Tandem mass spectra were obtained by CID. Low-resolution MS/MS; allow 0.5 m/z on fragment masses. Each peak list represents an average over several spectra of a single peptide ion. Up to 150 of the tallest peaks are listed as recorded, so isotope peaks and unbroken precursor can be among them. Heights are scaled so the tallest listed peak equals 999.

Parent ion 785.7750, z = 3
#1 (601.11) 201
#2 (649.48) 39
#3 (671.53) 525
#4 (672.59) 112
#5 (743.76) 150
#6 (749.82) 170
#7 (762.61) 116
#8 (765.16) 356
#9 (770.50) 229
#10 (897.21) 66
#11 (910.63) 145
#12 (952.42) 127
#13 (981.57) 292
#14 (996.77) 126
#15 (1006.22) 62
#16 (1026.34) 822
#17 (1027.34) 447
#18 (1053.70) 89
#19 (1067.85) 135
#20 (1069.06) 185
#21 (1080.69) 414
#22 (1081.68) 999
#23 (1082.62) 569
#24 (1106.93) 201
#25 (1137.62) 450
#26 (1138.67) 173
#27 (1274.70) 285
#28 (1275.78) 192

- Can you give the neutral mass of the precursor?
  2354.303 Da; that is (m/z − 1.00728) times 3.

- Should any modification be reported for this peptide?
  Yes. The peptide carries the following: an iTRAQ 8-plex tag on the N-terminus, carbamidomethylation on C2 and an iTRAQ 8-plex tag on K16.

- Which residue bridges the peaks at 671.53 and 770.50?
  Gap 98.97: valine (V), residue mass 99.07.

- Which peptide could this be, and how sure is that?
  {"[+304.2054]-FC[+57.0215]VQAAVGHPLTVYGK[+304.2054]": 0.99}

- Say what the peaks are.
  601.11 is y8-H2O²⁺, 671.53 is y3, 672.59 is y3 isotope, 770.50 is y4, 910.63 is b5, 952.42 is y15²⁺, 981.57 is b6, 1080.69 is b7, 1081.68 is y7, 1082.62 is y7 isotope, 1137.62 is b8, 1138.67 is b8 isotope, 1274.70 is b9

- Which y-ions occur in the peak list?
  y3, y4, y7 and y15.

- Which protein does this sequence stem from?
  UDP-sulfoquinovose synthase, chloroplastic (SQD1, O48917), residues 326 to 341.

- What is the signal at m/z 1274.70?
  At m/z 1274.70: b9, corresponding to the first 9 residues (FCVQAAVGH), charge 1+.